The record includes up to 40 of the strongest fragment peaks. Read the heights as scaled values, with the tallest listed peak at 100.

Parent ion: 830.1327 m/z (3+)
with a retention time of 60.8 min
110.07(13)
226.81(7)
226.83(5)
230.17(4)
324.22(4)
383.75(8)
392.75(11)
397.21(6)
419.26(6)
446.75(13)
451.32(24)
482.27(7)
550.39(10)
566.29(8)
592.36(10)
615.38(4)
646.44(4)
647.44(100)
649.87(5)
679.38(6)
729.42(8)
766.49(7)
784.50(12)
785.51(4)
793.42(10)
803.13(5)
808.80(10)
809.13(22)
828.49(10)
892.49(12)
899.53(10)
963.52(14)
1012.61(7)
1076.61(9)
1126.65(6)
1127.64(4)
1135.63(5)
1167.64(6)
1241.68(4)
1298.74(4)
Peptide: [TMTpro]-NM[Oxidation]INVALNN[Deamidated]GTLQHPVK[TMTpro] 95%
Monoisotopic mass: 2487.3765 Da
Error: -0.1 ppm
Backbone bonds with an ion: 13 of 16
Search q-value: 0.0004
Observed mass: 2487.376 Da
Annotation:
ion	m/z
immonium H	110.07
y3++	324.22
y4++	392.75
b1	419.26
y1	451.32
y2	550.39
b2	566.29
y8++	592.36
b3-CH4SO	615.38
y3	647.44
y9++	649.87
b3	679.38
b4-CH4SO	729.42
y4-H2O	766.49
y4	784.50
b4	793.42
parent-CH4SO+++	808.80
parent-CH4SO+++ 13C	809.13
b5-CH4SO	828.49
b5	892.49
b6-CH4SO	899.53
b6	963.52
b7-CH4SO	1012.61
b7	1076.61
b8-CH4SO	1126.65
b9-CH4SO	1241.68
y9	1298.74

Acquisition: Digest: trypsin. Instrument: Orbitrap Fusion Lumos.